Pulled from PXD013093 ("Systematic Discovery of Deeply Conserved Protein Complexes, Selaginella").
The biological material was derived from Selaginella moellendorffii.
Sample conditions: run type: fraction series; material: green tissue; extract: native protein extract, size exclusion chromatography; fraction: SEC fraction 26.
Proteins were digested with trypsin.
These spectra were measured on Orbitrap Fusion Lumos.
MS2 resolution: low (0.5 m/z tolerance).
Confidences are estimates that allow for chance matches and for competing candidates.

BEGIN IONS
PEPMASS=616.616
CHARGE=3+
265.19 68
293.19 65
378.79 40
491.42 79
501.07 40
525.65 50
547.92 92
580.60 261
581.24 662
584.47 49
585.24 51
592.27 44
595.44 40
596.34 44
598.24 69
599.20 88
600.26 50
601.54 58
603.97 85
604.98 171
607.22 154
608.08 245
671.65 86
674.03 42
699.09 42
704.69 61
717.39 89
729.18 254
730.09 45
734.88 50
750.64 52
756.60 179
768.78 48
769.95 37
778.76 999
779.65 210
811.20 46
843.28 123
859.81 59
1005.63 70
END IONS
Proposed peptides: {"YEVDGYVYNKDEEPK": "high"}
Mods: none | Chemical formula: C83H118N18O30 | Bonds covered: 4 of 14 | Order not shown by the fragments: V3-D4, G5-D11, E12-K15
Identified fragments: {"y11++": 671.65, "y13++": 778.76, "y14++": 843.28, "b2": 293.19, "b11++": 674.03, "y5-H2O": 599.20, "b10-H2O++": 607.22, "a2": 265.19, "y12++ or b12-H2O++": 729.18}